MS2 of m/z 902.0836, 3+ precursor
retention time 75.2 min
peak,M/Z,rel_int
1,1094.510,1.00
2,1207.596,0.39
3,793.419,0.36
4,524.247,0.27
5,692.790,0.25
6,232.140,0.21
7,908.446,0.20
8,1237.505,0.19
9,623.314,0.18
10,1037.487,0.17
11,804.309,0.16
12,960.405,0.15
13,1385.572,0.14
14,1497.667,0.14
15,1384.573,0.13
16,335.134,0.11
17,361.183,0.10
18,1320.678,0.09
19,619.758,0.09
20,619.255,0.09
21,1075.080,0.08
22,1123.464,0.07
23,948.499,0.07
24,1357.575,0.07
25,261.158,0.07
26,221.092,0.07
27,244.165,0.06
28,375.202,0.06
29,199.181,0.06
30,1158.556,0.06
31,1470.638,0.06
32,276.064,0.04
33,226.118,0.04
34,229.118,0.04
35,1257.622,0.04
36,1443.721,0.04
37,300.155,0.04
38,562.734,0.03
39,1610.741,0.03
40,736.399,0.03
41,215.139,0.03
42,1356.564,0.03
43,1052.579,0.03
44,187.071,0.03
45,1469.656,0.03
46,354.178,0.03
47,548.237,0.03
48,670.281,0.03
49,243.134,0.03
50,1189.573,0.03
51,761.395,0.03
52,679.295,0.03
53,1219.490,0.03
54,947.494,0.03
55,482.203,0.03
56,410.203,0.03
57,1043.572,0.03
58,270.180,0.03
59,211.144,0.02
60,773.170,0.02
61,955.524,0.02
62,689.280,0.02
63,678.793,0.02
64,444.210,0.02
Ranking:
* ERGWC(cam)DVGYNFLIGEDGLVYEGR [secure]
Modified residues: carbamidomethylation on C5
Formula: C120H174N32O38S
Theoretical neutral mass: 2703.2388 Da
Error: -3.6 ppm
Intensity explained: 82%
Cleavages seen: 16 of 22
Precursor neutral mass: 2703.229 Da
Fragment matches:
* 232.140 = y2
* 361.183 = y3
* 524.247 = y4
* 623.314 = y5
* 736.399 = y6
* 793.419 = y7
* 908.446 = y8
* 1037.487 = y9
* 1094.510 = y10
* 1207.596 = y11
* 1320.678 = y12
* 689.280 = b5
* 804.309 = b6
* 960.405 = b8
* 1123.464 = b9
* 1237.505 = b10
* 619.255 = b10++
* 1384.573 = b11
* 692.790 = b11++
* 1497.667 = b12
* 1610.741 = b13
* 1189.573 = y11-H2O
* 1219.490 = b10-H2O
* 1469.656 = a12
* 187.071 = internal GE
* 221.092 = internal GY
* 261.158 = internal FL
* 270.180 = internal GLV
* 276.064 = internal C(cam)D
* 300.155 = internal IGE
* 335.134 = internal GYN
* 375.202 = internal NFL
* 482.203 = internal GYNF
* 619.758 = b10++ isotope
* 1385.572 = b11 isotope

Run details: Biological source: Bos taurus. Rumen fluid bead-beaten in SDS/DTT lysis buffer, brief SDS-PAGE clean-up, in-gel reduction, alkylation and trypsin digestion, C18 ZipTip; nano-LC-MS/MS on Q Exactive HF, label-free quantification (FragPipe/IonQuant). Sample details: material: rumen fluid; extract: SDS lysate, in-gel tryptic digest. The protein sample was treated with trypsin for digestion. Mass spectrometer: Q Exactive HF.